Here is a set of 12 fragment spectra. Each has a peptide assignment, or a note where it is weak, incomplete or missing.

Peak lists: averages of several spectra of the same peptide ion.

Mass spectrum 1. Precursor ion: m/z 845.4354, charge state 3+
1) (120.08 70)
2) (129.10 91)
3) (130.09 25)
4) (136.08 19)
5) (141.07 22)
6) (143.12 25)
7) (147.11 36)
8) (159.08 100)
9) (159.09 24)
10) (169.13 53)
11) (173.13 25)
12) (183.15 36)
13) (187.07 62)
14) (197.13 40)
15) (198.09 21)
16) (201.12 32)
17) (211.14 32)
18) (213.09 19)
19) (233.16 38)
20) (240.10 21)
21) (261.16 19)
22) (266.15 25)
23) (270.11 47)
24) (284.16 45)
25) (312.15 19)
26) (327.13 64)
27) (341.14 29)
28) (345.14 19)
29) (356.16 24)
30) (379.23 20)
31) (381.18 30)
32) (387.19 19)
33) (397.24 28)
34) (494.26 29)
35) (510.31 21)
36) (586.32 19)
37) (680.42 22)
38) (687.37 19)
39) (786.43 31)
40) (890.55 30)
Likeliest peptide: FIAAAANYPENIDPWHILQTGGK[+8.0142]
Estimated confidence: low
Fragment annotation:
1) (120.08 70) = F immonium
2) (129.10 91) = n/a
3) (130.09 25) = n/a
4) (136.08 19) = Y immonium
5) (141.07 22) = n/a
6) (143.12 25) = n/a
7) (147.11 36) = n/a
8) (159.08 100) = n/a
9) (159.09 24) = W immonium
10) (169.13 53) = n/a
11) (173.13 25) = n/a
12) (183.15 36) = n/a
13) (187.07 62) = n/a
14) (197.13 40) = n/a
15) (198.09 21) = n/a
16) (201.12 32) = n/a
17) (211.14 32) = n/a
18) (213.09 19) = n/a
19) (233.16 38) = a2
20) (240.10 21) = n/a
21) (261.16 19) = b2
22) (266.15 25) = n/a
23) (270.11 47) = n/a
24) (284.16 45) = n/a
25) (312.15 19) = n/a
26) (327.13 64) = n/a
27) (341.14 29) = n/a
28) (345.14 19) = n/a
29) (356.16 24) = n/a
30) (379.23 20) = n/a
31) (381.18 30) = n/a
32) (387.19 19) = n/a
33) (397.24 28) = n/a
34) (494.26 29) = n/a
35) (510.31 21) = n/a
36) (586.32 19) = n/a
37) (680.42 22) = n/a
38) (687.37 19) = n/a
39) (786.43 31) = n/a
40) (890.55 30) = n/a

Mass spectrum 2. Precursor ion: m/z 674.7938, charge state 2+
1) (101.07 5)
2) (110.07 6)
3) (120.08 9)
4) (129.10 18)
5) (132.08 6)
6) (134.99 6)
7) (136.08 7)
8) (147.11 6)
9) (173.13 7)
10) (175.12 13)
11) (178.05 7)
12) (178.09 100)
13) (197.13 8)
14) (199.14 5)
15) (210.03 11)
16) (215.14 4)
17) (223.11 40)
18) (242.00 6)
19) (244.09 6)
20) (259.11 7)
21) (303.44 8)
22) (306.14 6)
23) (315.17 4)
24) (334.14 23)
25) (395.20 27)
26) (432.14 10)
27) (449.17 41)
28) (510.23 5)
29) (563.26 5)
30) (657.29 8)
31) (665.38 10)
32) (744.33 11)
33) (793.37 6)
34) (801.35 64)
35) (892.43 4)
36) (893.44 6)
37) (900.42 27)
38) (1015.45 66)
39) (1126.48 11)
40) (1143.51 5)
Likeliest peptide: [+58.0055]-FQDVGSFDYGR
Estimated confidence: very high
Fragment annotation:
1) (101.07 5) = Q immonium
2) (110.07 6) = n/a
3) (120.08 9) = F immonium
4) (129.10 18) = n/a
5) (132.08 6) = n/a
6) (134.99 6) = n/a
7) (136.08 7) = Y immonium
8) (147.11 6) = n/a
9) (173.13 7) = n/a
10) (175.12 13) = y1
11) (178.05 7) = n/a
12) (178.09 100) = a1
13) (197.13 8) = n/a
14) (199.14 5) = n/a
15) (210.03 11) = n/a
16) (215.14 4) = n/a
17) (223.11 40) = n/a
18) (242.00 6) = n/a
19) (244.09 6) = int. QD
20) (259.11 7) = n/a
21) (303.44 8) = n/a
22) (306.14 6) = a2
23) (315.17 4) = n/a
24) (334.14 23) = b2
25) (395.20 27) = y3
26) (432.14 10) = b3-NH3
27) (449.17 41) = b3
28) (510.23 5) = y4
29) (563.26 5) = y10-H2O++
30) (657.29 8) = n/a
31) (665.38 10) = n/a
32) (744.33 11) = y6
33) (793.37 6) = n/a
34) (801.35 64) = y7
35) (892.43 4) = n/a
36) (893.44 6) = n/a
37) (900.42 27) = y8
38) (1015.45 66) = y9
39) (1126.48 11) = y10-NH3
40) (1143.51 5) = y10

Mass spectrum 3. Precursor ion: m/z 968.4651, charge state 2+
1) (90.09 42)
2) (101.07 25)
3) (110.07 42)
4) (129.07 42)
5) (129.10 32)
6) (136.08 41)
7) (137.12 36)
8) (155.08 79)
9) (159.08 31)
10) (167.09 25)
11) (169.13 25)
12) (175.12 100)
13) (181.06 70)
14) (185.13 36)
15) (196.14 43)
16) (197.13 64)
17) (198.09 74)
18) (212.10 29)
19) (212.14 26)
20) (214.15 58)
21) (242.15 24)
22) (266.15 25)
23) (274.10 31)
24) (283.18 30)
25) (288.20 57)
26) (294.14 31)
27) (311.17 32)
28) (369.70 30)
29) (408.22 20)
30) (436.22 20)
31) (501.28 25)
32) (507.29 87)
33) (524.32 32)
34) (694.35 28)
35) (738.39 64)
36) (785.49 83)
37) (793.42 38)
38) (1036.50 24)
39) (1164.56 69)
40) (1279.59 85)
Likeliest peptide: QIAM[+57.0215]GVDGANEVYNEIR
Estimated confidence: very high
Fragment annotation:
1) (90.09 42) = n/a
2) (101.07 25) = a1
3) (110.07 42) = n/a
4) (129.07 42) = n/a
5) (129.10 32) = n/a
6) (136.08 41) = Y immonium
7) (137.12 36) = n/a
8) (155.08 79) = n/a
9) (159.08 31) = n/a
10) (167.09 25) = n/a
11) (169.13 25) = n/a
12) (175.12 100) = y1
13) (181.06 70) = n/a
14) (185.13 36) = n/a
15) (196.14 43) = n/a
16) (197.13 64) = n/a
17) (198.09 74) = n/a
18) (212.10 29) = n/a
19) (212.14 26) = n/a
20) (214.15 58) = a2
21) (242.15 24) = b2
22) (266.15 25) = n/a
23) (274.10 31) = n/a
24) (283.18 30) = n/a
25) (288.20 57) = y2
26) (294.14 31) = n/a
27) (311.17 32) = n/a
28) (369.70 30) = n/a
29) (408.22 20) = n/a
30) (436.22 20) = n/a
31) (501.28 25) = n/a
32) (507.29 87) = n/a
33) (524.32 32) = n/a
34) (694.35 28) = y5
35) (738.39 64) = n/a
36) (785.49 83) = n/a
37) (793.42 38) = y6
38) (1036.50 24) = y8
39) (1164.56 69) = y10
40) (1279.59 85) = y11

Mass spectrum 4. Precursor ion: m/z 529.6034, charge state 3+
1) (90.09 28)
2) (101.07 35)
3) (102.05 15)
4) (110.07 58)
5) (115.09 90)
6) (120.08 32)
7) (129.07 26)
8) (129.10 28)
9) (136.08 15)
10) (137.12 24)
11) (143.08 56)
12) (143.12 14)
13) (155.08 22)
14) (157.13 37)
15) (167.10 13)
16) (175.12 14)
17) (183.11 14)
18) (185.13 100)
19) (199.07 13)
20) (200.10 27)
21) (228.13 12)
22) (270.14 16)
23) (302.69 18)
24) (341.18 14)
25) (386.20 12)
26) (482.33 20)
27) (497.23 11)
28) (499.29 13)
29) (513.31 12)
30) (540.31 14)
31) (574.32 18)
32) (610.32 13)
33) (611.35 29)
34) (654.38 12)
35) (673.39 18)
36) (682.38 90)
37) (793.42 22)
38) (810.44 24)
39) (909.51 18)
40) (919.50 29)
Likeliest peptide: [+58.0055]-AALANMVQAAQNLR[+58.0055]
Estimated confidence: low
Fragment annotation:
1) (90.09 28) = n/a
2) (101.07 35) = Q immonium
3) (102.05 15) = a1
4) (110.07 58) = n/a
5) (115.09 90) = n/a
6) (120.08 32) = n/a
7) (129.07 26) = n/a
8) (129.10 28) = n/a
9) (136.08 15) = n/a
10) (137.12 24) = n/a
11) (143.08 56) = n/a
12) (143.12 14) = n/a
13) (155.08 22) = n/a
14) (157.13 37) = n/a
15) (167.10 13) = n/a
16) (175.12 14) = n/a
17) (183.11 14) = n/a
18) (185.13 100) = n/a
19) (199.07 13) = n/a
20) (200.10 27) = n/a
21) (228.13 12) = n/a
22) (270.14 16) = n/a
23) (302.69 18) = n/a
24) (341.18 14) = n/a
25) (386.20 12) = n/a
26) (482.33 20) = n/a
27) (497.23 11) = n/a
28) (499.29 13) = n/a
29) (513.31 12) = n/a
30) (540.31 14) = n/a
31) (574.32 18) = n/a
32) (610.32 13) = n/a
33) (611.35 29) = n/a
34) (654.38 12) = n/a
35) (673.39 18) = n/a
36) (682.38 90) = n/a
37) (793.42 22) = n/a
38) (810.44 24) = n/a
39) (909.51 18) = n/a
40) (919.50 29) = n/a

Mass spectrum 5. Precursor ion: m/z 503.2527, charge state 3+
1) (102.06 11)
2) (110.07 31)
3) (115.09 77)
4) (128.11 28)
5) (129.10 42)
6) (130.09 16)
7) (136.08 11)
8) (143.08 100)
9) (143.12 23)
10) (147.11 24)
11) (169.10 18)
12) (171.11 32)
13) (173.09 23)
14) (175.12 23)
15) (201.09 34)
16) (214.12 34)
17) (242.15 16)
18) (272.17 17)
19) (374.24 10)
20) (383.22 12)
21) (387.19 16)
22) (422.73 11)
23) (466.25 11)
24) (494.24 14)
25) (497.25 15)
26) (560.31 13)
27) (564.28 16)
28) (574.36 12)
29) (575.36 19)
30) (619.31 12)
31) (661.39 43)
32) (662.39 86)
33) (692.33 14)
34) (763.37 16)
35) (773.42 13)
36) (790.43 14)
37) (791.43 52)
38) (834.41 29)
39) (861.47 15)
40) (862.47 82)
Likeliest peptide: [+43.0058]-LNHLVDDKM[+15.9949]HAR
Estimated confidence: high
Fragment annotation:
1) (102.06 11) = n/a
2) (110.07 31) = H immonium
3) (115.09 77) = n/a
4) (128.11 28) = n/a
5) (129.10 42) = a1
6) (130.09 16) = n/a
7) (136.08 11) = n/a
8) (143.08 100) = n/a
9) (143.12 23) = n/a
10) (147.11 24) = n/a
11) (169.10 18) = n/a
12) (171.11 32) = n/a
13) (173.09 23) = n/a
14) (175.12 23) = y1
15) (201.09 34) = n/a
16) (214.12 34) = n/a
17) (242.15 16) = n/a
18) (272.17 17) = n/a
19) (374.24 10) = n/a
20) (383.22 12) = y3
21) (387.19 16) = y6++
22) (422.73 11) = n/a
23) (466.25 11) = y4-CH4SO
24) (494.24 14) = y8++
25) (497.25 15) = parent-H2O+++
26) (560.31 13) = n/a
27) (564.28 16) = n/a
28) (574.36 12) = n/a
29) (575.36 19) = n/a
30) (619.31 12) = y10++
31) (661.39 43) = n/a
32) (662.39 86) = n/a
33) (692.33 14) = n/a
34) (763.37 16) = n/a
35) (773.42 13) = n/a
36) (790.43 14) = n/a
37) (791.43 52) = n/a
38) (834.41 29) = n/a
39) (861.47 15) = n/a
40) (862.47 82) = n/a

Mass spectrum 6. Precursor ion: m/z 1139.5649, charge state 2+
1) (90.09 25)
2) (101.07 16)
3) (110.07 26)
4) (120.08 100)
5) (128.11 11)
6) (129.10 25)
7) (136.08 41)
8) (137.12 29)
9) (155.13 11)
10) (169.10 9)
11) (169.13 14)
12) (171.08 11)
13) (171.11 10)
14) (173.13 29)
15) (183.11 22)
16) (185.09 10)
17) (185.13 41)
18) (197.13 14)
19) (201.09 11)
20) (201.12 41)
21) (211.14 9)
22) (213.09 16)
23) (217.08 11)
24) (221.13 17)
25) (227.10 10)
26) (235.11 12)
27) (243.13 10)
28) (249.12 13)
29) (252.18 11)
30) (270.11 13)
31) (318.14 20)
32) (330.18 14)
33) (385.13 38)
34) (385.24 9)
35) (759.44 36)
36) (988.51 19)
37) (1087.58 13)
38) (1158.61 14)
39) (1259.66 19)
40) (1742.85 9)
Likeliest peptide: VTFSTPDGDVTAVNDLNFSLR[+10.0083]
Estimated confidence: high
Fragment annotation:
1) (90.09 25) = n/a
2) (101.07 16) = n/a
3) (110.07 26) = n/a
4) (120.08 100) = F immonium
5) (128.11 11) = n/a
6) (129.10 25) = n/a
7) (136.08 41) = n/a
8) (137.12 29) = n/a
9) (155.13 11) = n/a
10) (169.10 9) = n/a
11) (169.13 14) = n/a
12) (171.08 11) = n/a
13) (171.11 10) = int. AV
14) (173.13 29) = a2
15) (183.11 22) = b2-H2O
16) (185.09 10) = int. PD-CO
17) (185.13 41) = y1
18) (197.13 14) = n/a
19) (201.09 11) = n/a
20) (201.12 41) = b2
21) (211.14 9) = n/a
22) (213.09 16) = int. PD
23) (217.08 11) = n/a
24) (221.13 17) = int. TF-CO
25) (227.10 10) = n/a
26) (235.11 12) = int. FS
27) (243.13 10) = n/a
28) (249.12 13) = int. TF
29) (252.18 11) = n/a
30) (270.11 13) = int. PDG
31) (318.14 20) = n/a
32) (330.18 14) = b3-H2O
33) (385.13 38) = int. PDGD
34) (385.24 9) = y3
35) (759.44 36) = y6
36) (988.51 19) = y8
37) (1087.58 13) = y9
38) (1158.61 14) = y10
39) (1259.66 19) = y11
40) (1742.85 9) = y16

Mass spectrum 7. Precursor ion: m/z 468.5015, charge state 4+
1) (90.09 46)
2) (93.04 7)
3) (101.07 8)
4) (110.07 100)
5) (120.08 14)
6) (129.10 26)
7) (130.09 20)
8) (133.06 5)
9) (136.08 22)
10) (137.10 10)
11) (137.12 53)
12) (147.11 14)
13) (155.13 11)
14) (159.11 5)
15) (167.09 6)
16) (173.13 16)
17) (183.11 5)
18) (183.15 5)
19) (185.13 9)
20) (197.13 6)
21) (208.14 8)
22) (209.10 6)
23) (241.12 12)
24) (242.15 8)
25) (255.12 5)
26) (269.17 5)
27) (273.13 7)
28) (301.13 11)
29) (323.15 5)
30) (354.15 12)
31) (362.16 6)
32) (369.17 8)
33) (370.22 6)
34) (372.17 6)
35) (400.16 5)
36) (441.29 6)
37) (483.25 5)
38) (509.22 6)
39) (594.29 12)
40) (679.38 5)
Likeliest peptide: NAHLVSTVVSGK[+8.0142]EEEGAK[+8.0142]
Estimated confidence: low
Fragment annotation:
1) (90.09 46) = n/a
2) (93.04 7) = n/a
3) (101.07 8) = n/a
4) (110.07 100) = H immonium
5) (120.08 14) = n/a
6) (129.10 26) = n/a
7) (130.09 20) = n/a
8) (133.06 5) = n/a
9) (136.08 22) = n/a
10) (137.10 10) = n/a
11) (137.12 53) = y1-H2O
12) (147.11 14) = n/a
13) (155.13 11) = y1
14) (159.11 5) = n/a
15) (167.09 6) = n/a
16) (173.13 16) = n/a
17) (183.11 5) = n/a
18) (183.15 5) = n/a
19) (185.13 9) = n/a
20) (197.13 6) = n/a
21) (208.14 8) = n/a
22) (209.10 6) = n/a
23) (241.12 12) = n/a
24) (242.15 8) = n/a
25) (255.12 5) = n/a
26) (269.17 5) = n/a
27) (273.13 7) = n/a
28) (301.13 11) = n/a
29) (323.15 5) = b3
30) (354.15 12) = n/a
31) (362.16 6) = n/a
32) (369.17 8) = n/a
33) (370.22 6) = n/a
34) (372.17 6) = n/a
35) (400.16 5) = n/a
36) (441.29 6) = n/a
37) (483.25 5) = n/a
38) (509.22 6) = n/a
39) (594.29 12) = n/a
40) (679.38 5) = n/a

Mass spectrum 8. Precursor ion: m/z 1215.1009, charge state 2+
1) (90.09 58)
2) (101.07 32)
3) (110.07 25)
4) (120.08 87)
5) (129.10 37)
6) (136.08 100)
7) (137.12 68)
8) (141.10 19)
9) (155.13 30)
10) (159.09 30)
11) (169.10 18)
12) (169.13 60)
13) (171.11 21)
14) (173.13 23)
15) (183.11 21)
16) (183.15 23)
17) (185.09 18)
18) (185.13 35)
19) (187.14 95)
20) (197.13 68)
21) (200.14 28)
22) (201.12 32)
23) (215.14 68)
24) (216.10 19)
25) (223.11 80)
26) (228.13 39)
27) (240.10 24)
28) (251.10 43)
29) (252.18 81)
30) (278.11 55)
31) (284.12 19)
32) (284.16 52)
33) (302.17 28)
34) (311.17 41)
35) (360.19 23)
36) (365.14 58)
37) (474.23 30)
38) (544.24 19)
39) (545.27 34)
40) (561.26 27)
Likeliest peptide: TISYNLPVYNAFGMIEQ[+0.9840]EIPK[+0.9840]
Estimated confidence: very low
Competing matches: TISYNLPVYN[+0.9840]AFGMIEQEIPK[+0.9840] - very low; TISYN[+0.9840]LPVYNAFGMIEQEIPK[+0.9840] - very low
Same sequence; the site is what is uncertain.
Fragment annotation under the best match:
1) (90.09 58) = n/a
2) (101.07 32) = n/a
3) (110.07 25) = n/a
4) (120.08 87) = F immonium
5) (129.10 37) = n/a
6) (136.08 100) = Y immonium
7) (137.12 68) = n/a
8) (141.10 19) = n/a
9) (155.13 30) = n/a
10) (159.09 30) = n/a
11) (169.10 18) = n/a
12) (169.13 60) = n/a
13) (171.11 21) = n/a
14) (173.13 23) = n/a
15) (183.11 21) = n/a
16) (183.15 23) = n/a
17) (185.09 18) = n/a
18) (185.13 35) = n/a
19) (187.14 95) = a2
20) (197.13 68) = b2-H2O
21) (200.14 28) = n/a
22) (201.12 32) = n/a
23) (215.14 68) = b2
24) (216.10 19) = n/a
25) (223.11 80) = n/a
26) (228.13 39) = n/a
27) (240.10 24) = n/a
28) (251.10 43) = n/a
29) (252.18 81) = n/a
30) (278.11 55) = n/a
31) (284.12 19) = n/a
32) (284.16 52) = b3-H2O
33) (302.17 28) = b3
34) (311.17 41) = n/a
35) (360.19 23) = int. PVY
36) (365.14 58) = int. SYN
37) (474.23 30) = int. PVYN
38) (544.24 19) = n/a
39) (545.27 34) = int. PVYNA
40) (561.26 27) = b5-H2O

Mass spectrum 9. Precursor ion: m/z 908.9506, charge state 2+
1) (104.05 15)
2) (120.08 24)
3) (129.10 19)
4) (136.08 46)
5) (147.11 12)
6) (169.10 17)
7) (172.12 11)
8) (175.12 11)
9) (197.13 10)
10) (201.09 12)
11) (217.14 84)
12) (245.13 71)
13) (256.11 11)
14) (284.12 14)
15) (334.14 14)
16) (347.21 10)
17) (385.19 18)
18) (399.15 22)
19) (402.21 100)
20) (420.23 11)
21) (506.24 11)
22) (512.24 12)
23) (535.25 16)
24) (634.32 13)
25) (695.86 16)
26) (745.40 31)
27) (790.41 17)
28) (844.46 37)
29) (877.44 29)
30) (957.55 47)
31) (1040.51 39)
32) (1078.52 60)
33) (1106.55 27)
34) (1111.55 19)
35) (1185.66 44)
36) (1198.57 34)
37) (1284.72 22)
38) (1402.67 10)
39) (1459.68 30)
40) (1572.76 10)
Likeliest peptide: MIIGGFSAYSGVVDW[+15.9949]AK
Estimated confidence: very high
Fragment annotation:
1) (104.05 15) = M immonium
2) (120.08 24) = F immonium
3) (129.10 19) = y1-H2O
4) (136.08 46) = Y immonium
5) (147.11 12) = y1
6) (169.10 17) = n/a
7) (172.12 11) = n/a
8) (175.12 11) = n/a
9) (197.13 10) = n/a
10) (201.09 12) = n/a
11) (217.14 84) = a2
12) (245.13 71) = b2
13) (256.11 11) = n/a
14) (284.12 14) = n/a
15) (334.14 14) = n/a
16) (347.21 10) = n/a
17) (385.19 18) = n/a
18) (399.15 22) = n/a
19) (402.21 100) = y3-H2O
20) (420.23 11) = y3
21) (506.24 11) = n/a
22) (512.24 12) = y9-NH3++
23) (535.25 16) = y4
24) (634.32 13) = y5
25) (695.86 16) = n/a
26) (745.40 31) = n/a
27) (790.41 17) = y7
28) (844.46 37) = n/a
29) (877.44 29) = y8
30) (957.55 47) = n/a
31) (1040.51 39) = y9
32) (1078.52 60) = n/a
33) (1106.55 27) = n/a
34) (1111.55 19) = y10
35) (1185.66 44) = n/a
36) (1198.57 34) = y11
37) (1284.72 22) = n/a
38) (1402.67 10) = y13
39) (1459.68 30) = y14
40) (1572.76 10) = y15

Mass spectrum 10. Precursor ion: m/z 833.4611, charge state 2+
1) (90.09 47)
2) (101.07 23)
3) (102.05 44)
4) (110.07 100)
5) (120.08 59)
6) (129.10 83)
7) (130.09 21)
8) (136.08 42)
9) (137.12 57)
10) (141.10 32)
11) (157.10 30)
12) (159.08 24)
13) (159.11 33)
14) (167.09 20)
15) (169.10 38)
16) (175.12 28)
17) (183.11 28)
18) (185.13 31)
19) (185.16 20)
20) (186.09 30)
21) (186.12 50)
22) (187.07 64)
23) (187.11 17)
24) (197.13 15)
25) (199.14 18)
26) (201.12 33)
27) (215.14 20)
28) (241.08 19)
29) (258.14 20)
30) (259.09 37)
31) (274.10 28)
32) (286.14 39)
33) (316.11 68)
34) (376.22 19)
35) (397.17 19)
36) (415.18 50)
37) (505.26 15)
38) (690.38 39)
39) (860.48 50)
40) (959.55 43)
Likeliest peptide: VGEEVEIVGIK[+8.0142]ETQK
Estimated confidence: high
Fragment annotation:
1) (90.09 47) = n/a
2) (101.07 23) = Q immonium
3) (102.05 44) = E immonium
4) (110.07 100) = n/a
5) (120.08 59) = n/a
6) (129.10 83) = a2
7) (130.09 21) = y1-NH3
8) (136.08 42) = n/a
9) (137.12 57) = n/a
10) (141.10 32) = n/a
11) (157.10 30) = b2
12) (159.08 24) = n/a
13) (159.11 33) = n/a
14) (167.09 20) = n/a
15) (169.10 38) = n/a
16) (175.12 28) = n/a
17) (183.11 28) = n/a
18) (185.13 31) = n/a
19) (185.16 20) = n/a
20) (186.09 30) = n/a
21) (186.12 50) = n/a
22) (187.07 64) = n/a
23) (187.11 17) = n/a
24) (197.13 15) = n/a
25) (199.14 18) = n/a
26) (201.12 33) = n/a
27) (215.14 20) = n/a
28) (241.08 19) = n/a
29) (258.14 20) = a3
30) (259.09 37) = n/a
31) (274.10 28) = n/a
32) (286.14 39) = b3
33) (316.11 68) = int. GEE
34) (376.22 19) = y3
35) (397.17 19) = b4-H2O
36) (415.18 50) = b4
37) (505.26 15) = y4
38) (690.38 39) = n/a
39) (860.48 50) = n/a
40) (959.55 43) = n/a

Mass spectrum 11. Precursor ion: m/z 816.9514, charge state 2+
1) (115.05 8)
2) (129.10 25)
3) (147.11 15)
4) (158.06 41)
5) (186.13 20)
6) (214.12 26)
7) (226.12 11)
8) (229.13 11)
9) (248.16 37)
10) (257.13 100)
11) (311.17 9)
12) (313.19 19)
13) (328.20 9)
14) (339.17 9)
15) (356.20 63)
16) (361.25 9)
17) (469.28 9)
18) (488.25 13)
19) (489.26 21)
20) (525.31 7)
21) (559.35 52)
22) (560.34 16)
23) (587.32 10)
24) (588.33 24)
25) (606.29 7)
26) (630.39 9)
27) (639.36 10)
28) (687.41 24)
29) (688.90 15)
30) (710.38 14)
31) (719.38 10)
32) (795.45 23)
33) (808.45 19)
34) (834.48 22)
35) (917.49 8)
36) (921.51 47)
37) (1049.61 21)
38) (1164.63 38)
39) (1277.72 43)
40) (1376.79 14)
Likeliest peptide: [+43.0058]-NVVLDKSFGAPTITK
Estimated confidence: very high
Fragment annotation:
1) (115.05 8) = n/a
2) (129.10 25) = y1-H2O
3) (147.11 15) = y1
4) (158.06 41) = b1
5) (186.13 20) = n/a
6) (214.12 26) = n/a
7) (226.12 11) = int. GAP
8) (229.13 11) = a2
9) (248.16 37) = y2
10) (257.13 100) = b2
11) (311.17 9) = n/a
12) (313.19 19) = n/a
13) (328.20 9) = a3
14) (339.17 9) = b3-NH3
15) (356.20 63) = b3
16) (361.25 9) = y3
17) (469.28 9) = b4
18) (488.25 13) = n/a
19) (489.26 21) = n/a
20) (525.31 7) = y10++
21) (559.35 52) = y5
22) (560.34 16) = n/a
23) (587.32 10) = n/a
24) (588.33 24) = n/a
25) (606.29 7) = n/a
26) (630.39 9) = y6
27) (639.36 10) = y12++
28) (687.41 24) = y7
29) (688.90 15) = y13++
30) (710.38 14) = n/a
31) (719.38 10) = n/a
32) (795.45 23) = n/a
33) (808.45 19) = parent-NH3++
34) (834.48 22) = y8
35) (917.49 8) = n/a
36) (921.51 47) = y9
37) (1049.61 21) = y10
38) (1164.63 38) = y11
39) (1277.72 43) = y12
40) (1376.79 14) = y13

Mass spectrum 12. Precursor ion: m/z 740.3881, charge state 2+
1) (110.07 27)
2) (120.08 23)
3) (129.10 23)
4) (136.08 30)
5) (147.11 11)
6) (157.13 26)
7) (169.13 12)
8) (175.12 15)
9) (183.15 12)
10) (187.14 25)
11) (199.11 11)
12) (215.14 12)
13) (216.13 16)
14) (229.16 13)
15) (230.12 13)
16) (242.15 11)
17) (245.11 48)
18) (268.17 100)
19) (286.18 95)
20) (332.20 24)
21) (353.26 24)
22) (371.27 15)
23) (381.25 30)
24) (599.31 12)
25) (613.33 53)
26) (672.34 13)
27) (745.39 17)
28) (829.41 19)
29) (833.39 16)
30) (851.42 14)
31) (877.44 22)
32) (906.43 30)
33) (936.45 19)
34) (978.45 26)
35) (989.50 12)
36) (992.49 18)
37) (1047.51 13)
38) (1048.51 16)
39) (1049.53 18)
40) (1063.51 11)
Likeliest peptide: LATL[+31.9898]PTYEEAIAR
Estimated confidence: high
Fragment annotation:
1) (110.07 27) = n/a
2) (120.08 23) = n/a
3) (129.10 23) = n/a
4) (136.08 30) = Y immonium
5) (147.11 11) = n/a
6) (157.13 26) = a2
7) (169.13 12) = n/a
8) (175.12 15) = y1
9) (183.15 12) = n/a
10) (187.14 25) = n/a
11) (199.11 11) = n/a
12) (215.14 12) = n/a
13) (216.13 16) = n/a
14) (229.16 13) = n/a
15) (230.12 13) = n/a
16) (242.15 11) = n/a
17) (245.11 48) = n/a
18) (268.17 100) = b3-H2O
19) (286.18 95) = b3
20) (332.20 24) = n/a
21) (353.26 24) = n/a
22) (371.27 15) = n/a
23) (381.25 30) = n/a
24) (599.31 12) = n/a
25) (613.33 53) = n/a
26) (672.34 13) = n/a
27) (745.39 17) = n/a
28) (829.41 19) = n/a
29) (833.39 16) = y7-H2O
30) (851.42 14) = y7
31) (877.44 22) = n/a
32) (906.43 30) = n/a
33) (936.45 19) = n/a
34) (978.45 26) = n/a
35) (989.50 12) = n/a
36) (992.49 18) = n/a
37) (1047.51 13) = n/a
38) (1048.51 16) = n/a
39) (1049.53 18) = y9
40) (1063.51 11) = n/a

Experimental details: This one is from Escherichia coli. Acquired with HCD fragmentation.